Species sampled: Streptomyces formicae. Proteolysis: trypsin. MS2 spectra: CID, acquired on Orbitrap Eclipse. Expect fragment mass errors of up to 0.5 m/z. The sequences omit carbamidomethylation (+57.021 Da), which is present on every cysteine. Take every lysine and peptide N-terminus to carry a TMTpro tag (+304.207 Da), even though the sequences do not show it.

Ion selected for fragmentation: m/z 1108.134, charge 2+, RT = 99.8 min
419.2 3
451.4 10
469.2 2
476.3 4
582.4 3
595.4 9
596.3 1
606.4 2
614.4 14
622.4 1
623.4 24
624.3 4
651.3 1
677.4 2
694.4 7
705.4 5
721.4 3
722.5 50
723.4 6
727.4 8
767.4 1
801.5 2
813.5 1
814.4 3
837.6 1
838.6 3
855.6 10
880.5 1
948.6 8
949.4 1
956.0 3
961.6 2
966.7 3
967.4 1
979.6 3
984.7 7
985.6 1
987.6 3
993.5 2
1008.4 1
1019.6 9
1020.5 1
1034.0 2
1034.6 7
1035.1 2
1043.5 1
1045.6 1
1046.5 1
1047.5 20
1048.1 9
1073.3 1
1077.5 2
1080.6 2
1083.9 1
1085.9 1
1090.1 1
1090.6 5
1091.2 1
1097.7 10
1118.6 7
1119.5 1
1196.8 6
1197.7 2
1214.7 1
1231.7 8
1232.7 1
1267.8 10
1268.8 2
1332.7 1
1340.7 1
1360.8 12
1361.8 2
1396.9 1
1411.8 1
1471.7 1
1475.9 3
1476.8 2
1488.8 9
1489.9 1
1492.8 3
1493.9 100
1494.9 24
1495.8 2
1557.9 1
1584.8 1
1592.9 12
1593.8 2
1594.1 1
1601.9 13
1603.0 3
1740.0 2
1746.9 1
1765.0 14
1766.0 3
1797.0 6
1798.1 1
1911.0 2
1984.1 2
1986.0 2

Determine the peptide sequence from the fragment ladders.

The neutral mass is 2214.253 Da for the 2+ precursor at m/z 1108.134.

y-ion series, C-terminus onward, starting at 19.018 (water plus a proton):
y1 451.4: +432.4 = K(+304.21)
y2 614.4: +163.0 = Y
y3 727.4: +113.0 = L/I
y4 855.6: +128.2 = Q
y5 984.7: +129.1 = E
y6 1097.7: +113.0 = L/I
y7 1196.8: +99.1 = V
y8 1267.8: +71.0 = A
y10 1493.9: +226.1 = tentatively E + P, or L/I + L/I, order unknown
y11 1592.9: +99.0 = V
y13 1797.0: +204.1 = tentatively F + G, or G + M(+15.99), order unknown
From the last y ion up to MH+: 418.3 = N with the terminal +304.21

Reading the b ions from the N-terminus, with a proton (1.007) as the start:
b1 419.2: +418.2 = N with the terminal +304.21
b2 476.3: +57.1 = G
b3 623.4: +147.1 = F
b4 722.5: +99.1 = V
b6 948.6: +226.1 = tentatively E + P, or L/I + L/I, order unknown
b7 1019.6: +71.0 = A
b8 1118.6: +99.0 = V
b9 1231.7: +113.1 = L/I
b10 1360.8: +129.1 = E
b11 1488.8: +128.0 = Q
b12 1601.9: +113.1 = L/I
b13 1765.0: +163.1 = Y
How far from the last b ion to MH+ minus water? 432.3 = K(+304.21)

Reading, N- to C-terminus: NGFV[226.1]AVLEQLYK (unresolved stretches are given as masses). Any L could be I.

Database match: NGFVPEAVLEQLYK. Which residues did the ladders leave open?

PE weighs 226.095, for the gap of 226.1.
Total: 2214.255 Da calculated, 2214.253 Da from the precursor.

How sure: 0.99
Peaks accounted for: b1 at 419.2 | y1 at 451.4 | b2 at 476.3 | a3 at 595.4 | y2 at 614.4 | b3 at 623.4 | b3 iso1 at 624.3 | a4 at 694.4 | b4-NH3 at 705.4 | b4 at 722.5 | b4 iso1 at 723.4 | y3 at 727.4 | y4-NH3 at 838.6 | y4 at 855.6 | b6 at 948.6 | b6 iso1 at 949.4 | y5-H2O at 966.7 | y5 at 984.7 | y5 iso1 at 985.6 | b7 at 1019.6 | b7 iso1 at 1020.5 | a8 at 1090.6 | y6 at 1097.7 | b8 at 1118.6 | b8 iso1 at 1119.5 | y7 at 1196.8 | y7 iso1 at 1197.7 | b9 at 1231.7 | b9 iso1 at 1232.7 | y8 at 1267.8 | y8 iso1 at 1268.8 | b10 at 1360.8 | b10 iso1 at 1361.8 | y10-H2O at 1475.9 | b11 at 1488.8 | b11 iso1 at 1489.9 | y10 at 1493.9 | y10 iso1 at 1494.9 | y11 at 1592.9 | y11 iso1 at 1593.8 | b12 at 1601.9 | b12 iso1 at 1603.0 | b13 at 1765.0 | b13 iso1 at 1766.0 | y13 at 1797.0 | y13 iso1 at 1798.1